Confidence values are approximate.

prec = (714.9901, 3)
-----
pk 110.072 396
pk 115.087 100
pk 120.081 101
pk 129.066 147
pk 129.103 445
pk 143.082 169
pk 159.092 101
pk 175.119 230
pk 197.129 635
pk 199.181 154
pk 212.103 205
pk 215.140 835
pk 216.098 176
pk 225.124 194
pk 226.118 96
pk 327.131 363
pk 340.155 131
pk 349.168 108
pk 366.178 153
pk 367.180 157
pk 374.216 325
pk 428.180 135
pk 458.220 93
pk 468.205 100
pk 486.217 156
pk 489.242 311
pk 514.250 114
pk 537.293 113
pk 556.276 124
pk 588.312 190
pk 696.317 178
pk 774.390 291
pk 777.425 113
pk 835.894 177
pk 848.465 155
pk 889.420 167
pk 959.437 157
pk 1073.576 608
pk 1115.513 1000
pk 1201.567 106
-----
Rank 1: EIDDPNDTKPEDWVDQAR
Assignment confidence: 0.90
Error: -0.8 ppm; Matched intensity: 50%; Measured neutral mass: 2141.948 Da; Residues the ladder does not order: E1-D4, P5-K9, P10-E11, Q16-A17
Assigned peaks:
-----
pk 110.072 396 ?
pk 115.087 100 ?
pk 120.081 101 ?
pk 129.066 147 ?
pk 129.103 445 ?
pk 143.082 169 ?
pk 159.092 101 immonium W
pk 175.119 230 y1+
pk 197.129 635 ?
pk 199.181 154 ?
pk 212.103 205 int PN
pk 215.140 835 a2+
pk 216.098 176 ?
pk 225.124 194 b2-H2O+
pk 226.118 96 ?
pk 327.131 363 int DPN
pk 340.155 131 b3-H2O+
pk 349.168 108 ?
pk 366.178 153 ?
pk 367.180 157 ?
pk 374.216 325 y3+
pk 428.180 135 int PNDT
pk 458.220 93 ?
pk 468.205 100 ?
pk 486.217 156 ?
pk 489.242 311 y4+
pk 514.250 114 ?
pk 537.293 113 ?
pk 556.276 124 int PNDTK
pk 588.312 190 y5+
pk 696.317 178 ?
pk 774.390 291 y6+
pk 777.425 113 ?
pk 835.894 177 y14++
pk 848.465 155 ?
pk 889.420 167 y7+
pk 959.437 157 ?
pk 1073.576 608 ?
pk 1115.513 1000 y9+
pk 1201.567 106 ?
-----

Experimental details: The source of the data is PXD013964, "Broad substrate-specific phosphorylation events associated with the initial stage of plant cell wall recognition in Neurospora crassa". The biological material was derived from Neurospora crassa. Proteins were digested with trypsin. Data acquired on Q Exactive.